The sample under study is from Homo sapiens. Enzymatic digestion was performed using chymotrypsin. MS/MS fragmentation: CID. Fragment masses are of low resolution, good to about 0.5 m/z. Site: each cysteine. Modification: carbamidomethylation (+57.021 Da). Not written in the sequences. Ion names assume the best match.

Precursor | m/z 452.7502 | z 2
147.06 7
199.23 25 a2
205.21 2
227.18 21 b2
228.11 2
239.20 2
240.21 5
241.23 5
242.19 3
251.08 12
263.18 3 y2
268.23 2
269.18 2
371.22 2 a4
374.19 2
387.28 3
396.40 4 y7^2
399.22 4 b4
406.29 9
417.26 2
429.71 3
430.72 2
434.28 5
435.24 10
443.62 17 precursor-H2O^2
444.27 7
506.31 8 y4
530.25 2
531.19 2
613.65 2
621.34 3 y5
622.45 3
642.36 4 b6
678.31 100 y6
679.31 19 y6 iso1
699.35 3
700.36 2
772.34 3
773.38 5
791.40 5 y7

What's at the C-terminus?
L/I, leucine or isoleucine.

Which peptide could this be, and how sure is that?
LLGDSRML (confident)

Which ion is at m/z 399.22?
The ion observed at m/z 399.22 is b4. It represents the first 4 residues (LLGD), charge 1+.

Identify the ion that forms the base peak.
The peak at m/z 678.31 is assigned to y6, which represents the last 6 residues (GDSRML), charge 1+.

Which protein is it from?
Cholesteryl ester transfer protein (CETP, P11597), residues 271 to 278.